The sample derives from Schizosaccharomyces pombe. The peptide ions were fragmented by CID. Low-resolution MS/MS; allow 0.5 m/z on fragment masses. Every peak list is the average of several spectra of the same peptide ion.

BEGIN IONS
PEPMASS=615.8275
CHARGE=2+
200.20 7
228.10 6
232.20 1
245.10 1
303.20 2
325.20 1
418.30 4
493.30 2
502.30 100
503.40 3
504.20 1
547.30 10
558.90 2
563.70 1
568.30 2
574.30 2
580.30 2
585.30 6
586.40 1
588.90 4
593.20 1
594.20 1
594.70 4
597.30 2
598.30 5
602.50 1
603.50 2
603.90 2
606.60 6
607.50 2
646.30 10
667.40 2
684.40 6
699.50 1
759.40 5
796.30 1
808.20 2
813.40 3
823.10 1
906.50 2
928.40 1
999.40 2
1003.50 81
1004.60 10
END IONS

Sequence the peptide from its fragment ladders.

Neutral mass 1229.640 Da (precursor m/z 615.8275, 2+).

Take water plus a proton (19.018) as the start and read the y series from the C-terminus:
y? 303.20: +284.18 = maybe F + H, or H + M(+15.99), or K/Q + R; order not shown
y? 418.30: +115.10 = D
y? 547.30: +129.00 = E
y? 646.30: +99.00 = V
y? 759.40: +113.10 = L/I
y? 906.50: +147.10 = F
y? 1003.50: +97.00 = P
Remainder from the last y ion to MH+: 227.15 = maybe A + R, or K/Q + V, or L/I + N; order not shown

b ions, from the N-terminus, starting at a proton (1.007):
b2 228.10: +227.09 = maybe A + R, or K/Q + V, or L/I + N; order not shown
b? 585.30: +357.20 = unidentified residues
b? 684.40: +99.10 = V
b? 813.40: +129.00 = E
b? 999.40: +186.00 = maybe W, or A + D, or E + G, or S + V; order not shown
From the end of the b ladder to the whole peptide (MH+, less water): 213.24 = maybe G + R, or N + V; order not shown

Given the precursor mass, the b ion at 999.40 and the y ion at 303.20 break bonds that are 70.94 apart: A

That gives (227.09 Da)PFLVEDA(213.24 Da); these steps do not settle the rest. Mass does not tell L from I, so L stands for either.

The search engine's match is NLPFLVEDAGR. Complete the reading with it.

Gap 227.09 -> NL (227.127)
Gap 213.24 -> GR (213.123)
Its calculated mass is 1229.640 Da, and the precursor gives 1229.640.

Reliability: near certain, 99%
Identified fragments: 502.30 y9 2+, 1003.50 y9, 646.30 y6, 547.30 y5, 1004.60 y9 iso1, 200.20 a2, 228.10 b2, 684.40 b6, 585.30 b5, 759.40 y7, 418.30 y4, 813.40 b7, 906.50 y8, 568.30 b5-NH3, 667.40 b6-NH3, 558.90 y10 2+, 999.40 b9, 303.20 y3, 586.40 b5 iso1